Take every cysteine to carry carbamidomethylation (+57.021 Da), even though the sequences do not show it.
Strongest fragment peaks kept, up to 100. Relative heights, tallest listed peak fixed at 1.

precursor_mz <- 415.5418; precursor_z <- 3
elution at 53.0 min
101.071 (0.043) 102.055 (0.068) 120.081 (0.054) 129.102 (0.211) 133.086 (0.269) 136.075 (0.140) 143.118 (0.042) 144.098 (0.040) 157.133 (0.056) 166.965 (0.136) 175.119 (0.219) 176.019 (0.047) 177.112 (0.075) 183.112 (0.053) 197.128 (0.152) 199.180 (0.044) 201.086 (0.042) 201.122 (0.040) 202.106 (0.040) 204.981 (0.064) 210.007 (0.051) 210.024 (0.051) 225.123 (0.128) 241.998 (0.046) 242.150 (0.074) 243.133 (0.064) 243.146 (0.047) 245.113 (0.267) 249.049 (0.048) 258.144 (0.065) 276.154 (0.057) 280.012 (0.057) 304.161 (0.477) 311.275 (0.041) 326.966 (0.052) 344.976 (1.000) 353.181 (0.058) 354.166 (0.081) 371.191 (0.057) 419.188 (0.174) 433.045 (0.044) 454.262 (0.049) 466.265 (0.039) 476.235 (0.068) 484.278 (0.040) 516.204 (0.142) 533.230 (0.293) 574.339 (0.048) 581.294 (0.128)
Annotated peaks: [(304.161, "y2"), (533.230, "y4"), (175.119, "y1"), (419.188, "y3"), (516.204, "y4-NH3"), (225.123, "b2-NH3"), (581.294, "b5-H2O"), (354.166, "b3-NH3"), (242.150, "b2"), (102.055, "Imm-E"), (353.181, "b3-H2O"), (371.191, "b3"), (101.071, "a1"), (484.278, "b4"), (466.265, "b4-H2O")]
Best match: QLELDLNDER - 99%
Formula: C51H85N15O21
Calculated monoisotopic mass: 1243.6044 Da
Error: -0.7 ppm
Explained intensity: 36%
Bond coverage: 7 of 9
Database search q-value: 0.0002
Observed mass: 1243.604 Da

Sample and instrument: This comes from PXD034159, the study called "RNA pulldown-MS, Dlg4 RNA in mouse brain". Sample source (organism): Mus musculus. Recorded for this sample: material: brain lysate; extract: RNA pulldown eluate (biotin elution). The peptides come from proteins digested with trypsin. Measurements were performed with Q Exactive HF as the instrument.